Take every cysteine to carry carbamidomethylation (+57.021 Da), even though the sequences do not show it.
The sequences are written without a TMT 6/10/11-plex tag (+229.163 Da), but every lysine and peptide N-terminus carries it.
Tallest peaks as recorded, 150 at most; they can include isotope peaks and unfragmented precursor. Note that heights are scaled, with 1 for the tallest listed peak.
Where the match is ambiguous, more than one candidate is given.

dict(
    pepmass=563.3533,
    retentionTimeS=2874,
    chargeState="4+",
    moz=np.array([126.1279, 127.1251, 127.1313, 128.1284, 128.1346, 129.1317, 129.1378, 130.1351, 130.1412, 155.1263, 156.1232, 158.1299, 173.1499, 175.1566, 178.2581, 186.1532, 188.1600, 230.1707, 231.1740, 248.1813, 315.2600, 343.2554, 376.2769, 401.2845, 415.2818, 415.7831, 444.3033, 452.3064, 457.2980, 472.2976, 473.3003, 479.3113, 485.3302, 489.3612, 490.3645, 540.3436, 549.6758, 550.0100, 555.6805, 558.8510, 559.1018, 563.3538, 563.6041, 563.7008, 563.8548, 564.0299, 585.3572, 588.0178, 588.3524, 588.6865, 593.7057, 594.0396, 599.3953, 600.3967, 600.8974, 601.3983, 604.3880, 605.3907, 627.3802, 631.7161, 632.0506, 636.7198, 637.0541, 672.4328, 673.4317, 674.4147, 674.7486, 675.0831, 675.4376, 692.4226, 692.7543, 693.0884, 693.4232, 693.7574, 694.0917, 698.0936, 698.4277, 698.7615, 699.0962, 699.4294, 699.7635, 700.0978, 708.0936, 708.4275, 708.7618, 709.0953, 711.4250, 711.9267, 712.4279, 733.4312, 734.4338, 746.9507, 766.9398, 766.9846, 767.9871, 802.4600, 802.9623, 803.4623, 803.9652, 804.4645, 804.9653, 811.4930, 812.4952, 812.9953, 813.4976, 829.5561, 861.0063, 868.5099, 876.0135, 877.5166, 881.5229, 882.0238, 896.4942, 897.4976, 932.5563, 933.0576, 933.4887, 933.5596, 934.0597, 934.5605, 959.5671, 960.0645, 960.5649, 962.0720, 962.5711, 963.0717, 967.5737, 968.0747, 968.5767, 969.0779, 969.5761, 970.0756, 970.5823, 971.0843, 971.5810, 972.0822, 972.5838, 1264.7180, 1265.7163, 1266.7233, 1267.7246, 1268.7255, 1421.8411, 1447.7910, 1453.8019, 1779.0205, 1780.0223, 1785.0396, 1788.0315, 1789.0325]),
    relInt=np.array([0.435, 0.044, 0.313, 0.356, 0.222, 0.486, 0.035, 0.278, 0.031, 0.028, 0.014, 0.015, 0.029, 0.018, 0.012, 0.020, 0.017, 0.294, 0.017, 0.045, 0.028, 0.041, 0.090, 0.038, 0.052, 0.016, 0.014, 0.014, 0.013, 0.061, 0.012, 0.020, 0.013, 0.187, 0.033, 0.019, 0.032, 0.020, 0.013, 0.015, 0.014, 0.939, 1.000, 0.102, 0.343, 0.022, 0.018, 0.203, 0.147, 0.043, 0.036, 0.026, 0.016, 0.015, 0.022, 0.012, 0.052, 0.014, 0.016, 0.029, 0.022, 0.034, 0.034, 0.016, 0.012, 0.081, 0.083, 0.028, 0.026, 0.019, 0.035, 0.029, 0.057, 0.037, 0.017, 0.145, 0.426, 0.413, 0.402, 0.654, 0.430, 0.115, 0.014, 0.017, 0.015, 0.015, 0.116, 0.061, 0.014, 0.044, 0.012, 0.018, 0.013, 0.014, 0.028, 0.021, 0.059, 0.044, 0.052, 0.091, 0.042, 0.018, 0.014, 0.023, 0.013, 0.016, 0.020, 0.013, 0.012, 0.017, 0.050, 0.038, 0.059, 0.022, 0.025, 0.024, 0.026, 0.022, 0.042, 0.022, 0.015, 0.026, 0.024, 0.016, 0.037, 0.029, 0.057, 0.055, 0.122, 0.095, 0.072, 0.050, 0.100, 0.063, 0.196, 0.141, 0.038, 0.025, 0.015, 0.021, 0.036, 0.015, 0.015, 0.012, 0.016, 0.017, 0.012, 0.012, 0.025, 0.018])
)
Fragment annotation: 126.1279 tag reporter, 127.1251 tag reporter, 127.1313 tag reporter, 128.1284 tag reporter, 128.1346 tag reporter, 129.1317 tag reporter, 129.1378 tag reporter, 130.1351 tag reporter, 130.1412 tag reporter, 230.1707 whole tag, 231.1740 whole tag isotope, 315.2600 a1, 343.2554 b1, 376.2769 y1, 415.2818 b3++, 415.7831 b3++ isotope, 444.3033 a2, 452.3064 b6+++, 472.2976 b2, 473.3003 b2 isotope, 489.3612 y2, 490.3645 y2 isotope, 549.6758 b8+++, 550.0100 b8+++ isotope, 558.8510 prec-H2O++++, 559.1018 prec-NH3++++, 563.3538 prec++++, 563.6041 prec++++ isotope, 563.8548 prec++++ 2nd isotope, 588.0178 b9+++, 588.3524 b9+++ isotope, 588.6865 b9+++ 2nd isotope, 593.7057 y9+++, 594.0396 y9+++ isotope, 604.3880 y3, 605.3907 y3 isotope, 627.3802 y6++, 636.7198 y10+++, 637.0541 y10+++ isotope, 711.4250 y8++, 711.9267 y8++ isotope, 712.4279 y8++ 2nd isotope, 733.4312 y4, 734.4338 y4 isotope, 829.5561 b3, 881.5229 b9++, 882.0238 b9++ isotope, 896.4942 y5, 897.4976 y5 isotope, 933.4887 internal PAKYED, 1421.8411 y8
ID: LEKPAKYEDIK
Probability: 99%
Formula: C93[13C]16H180N18[15N]4O27
Theoretical neutral mass: 2249.3806 Da
Precursor mass error: +1.5 ppm
Matched intensity: 53%
Bond coverage: 9 of 10
Neutral mass: 2249.384 Da
Order taken from the database: P4-A5

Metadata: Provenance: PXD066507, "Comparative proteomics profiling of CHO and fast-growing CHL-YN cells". This one is from Cricetulus griseus. Experimental condition: tmt channels: CHO-K1-IgG cells, CHL-YN-IgG cells, lung tissue (triplicates); fraction: 24. Protease for the digest: trypsin. Setup: Orbitrap Fusion Lumos, HCD.